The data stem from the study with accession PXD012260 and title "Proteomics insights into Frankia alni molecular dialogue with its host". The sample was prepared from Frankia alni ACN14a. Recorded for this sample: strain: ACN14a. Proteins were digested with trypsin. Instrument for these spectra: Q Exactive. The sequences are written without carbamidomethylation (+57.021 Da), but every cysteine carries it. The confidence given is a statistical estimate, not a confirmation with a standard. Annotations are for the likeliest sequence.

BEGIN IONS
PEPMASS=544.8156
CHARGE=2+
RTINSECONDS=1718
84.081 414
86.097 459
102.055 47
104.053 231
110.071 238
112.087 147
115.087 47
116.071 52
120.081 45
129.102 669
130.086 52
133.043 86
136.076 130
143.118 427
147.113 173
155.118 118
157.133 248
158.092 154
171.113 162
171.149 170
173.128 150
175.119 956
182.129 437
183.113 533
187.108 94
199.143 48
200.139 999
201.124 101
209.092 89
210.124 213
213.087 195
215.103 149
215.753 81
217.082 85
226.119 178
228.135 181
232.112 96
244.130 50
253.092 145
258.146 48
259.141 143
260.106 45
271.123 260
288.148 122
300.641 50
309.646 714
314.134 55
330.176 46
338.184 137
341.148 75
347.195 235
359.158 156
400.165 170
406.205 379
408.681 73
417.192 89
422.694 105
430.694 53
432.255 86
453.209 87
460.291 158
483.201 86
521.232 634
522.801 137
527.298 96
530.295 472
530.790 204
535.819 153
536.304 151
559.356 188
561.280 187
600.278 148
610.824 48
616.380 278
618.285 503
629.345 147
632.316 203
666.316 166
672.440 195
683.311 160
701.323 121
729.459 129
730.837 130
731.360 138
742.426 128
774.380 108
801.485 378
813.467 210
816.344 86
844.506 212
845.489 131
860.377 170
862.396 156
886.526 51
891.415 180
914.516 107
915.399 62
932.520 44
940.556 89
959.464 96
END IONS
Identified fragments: immonium L/I at 86.10, immonium E at 102.06, immonium M at 104.05, immonium R-NH3 at 112.09, y1-NH3 at 158.09, y1 at 175.12, y2-NH3 at 259.14, b2-NH3 at 271.12, b2 at 288.15, y3-NH3 at 330.18, b3-NH3 at 400.17, b3 at 417.19, y4 at 460.29, prec-NH3²⁺ at 536.30, y5 at 559.36, b5 at 629.35, y6 at 672.44, b6 at 742.43, y7 at 801.49, b7 at 813.47, b8 at 914.52, y8-NH3 at 940.56
Top candidate: MRELVLATR
ID confidence: 0.99
Alternatives: -
Monoisotopic mass: 1087.6172 Da
Error: -0.5 ppm
Source protein: N5,N10-methylenetetrahydromethanopterin reductase-related protein (FRAAL4774, Q0RGH2)
Position in protein: 111-119
Precursor neutral mass: 1087.617 Da
Residues whose order the peaks leave open: M1-R2
Probable co-eluting peptide: TVHDFTVDTPDGSSR (3+, m/z 545.25): b2 at 201.12, b3 at 338.18, y4 at 406.21, b4 at 453.21, y5 at 521.23, b5 at 600.28, y6 at 618.29, b6 at 701.32